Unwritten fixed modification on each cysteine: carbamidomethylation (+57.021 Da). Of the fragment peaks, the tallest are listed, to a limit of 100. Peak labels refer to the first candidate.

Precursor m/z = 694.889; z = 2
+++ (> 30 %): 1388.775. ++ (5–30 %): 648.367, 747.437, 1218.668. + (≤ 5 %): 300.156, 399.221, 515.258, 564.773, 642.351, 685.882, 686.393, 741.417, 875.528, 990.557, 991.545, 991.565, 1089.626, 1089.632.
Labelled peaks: b3 300.156 | b4 399.221 | b6 642.351 | y6 648.367 | precursor-H2O(2+) 685.882 | b7 741.417 | y7 747.437 | y8 875.528 | y9 990.557 | y10 1089.626 | y11 1218.668 | precursor 1388.775
Putative peptide: AVEVDKVTVTATR
P(correct): 0.99
Formula: C59H105N17O21
Intensity explained: 93%
Bond coverage: 6 of 12
Protein: TonB-dependent outer membrane channel HutA (hutA, A0A0H3CA06)
Position in protein: 33-45
Taxon: Caulobacter vibrioides
Observed mass: 1387.763 Da
Stretches of unproven order: A1-V2, T8-R13

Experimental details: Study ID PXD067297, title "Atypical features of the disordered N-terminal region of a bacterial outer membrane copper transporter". The biological material was derived from Caulobacter vibrioides NA1000. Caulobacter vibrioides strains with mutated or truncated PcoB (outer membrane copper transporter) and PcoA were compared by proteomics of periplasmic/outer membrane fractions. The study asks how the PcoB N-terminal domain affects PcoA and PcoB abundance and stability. Periplasmic/OM extraction with Zwittergent, FASP digestion with trypsin or trypsin/Glu-C, nanoElute C18 column, timsTOF Pro PASEF, Mascot search. Sample conditions: strain: NA1000; medium: PYE. The digest was prepared with trypsin. The spectra were recorded on timsTOF Pro.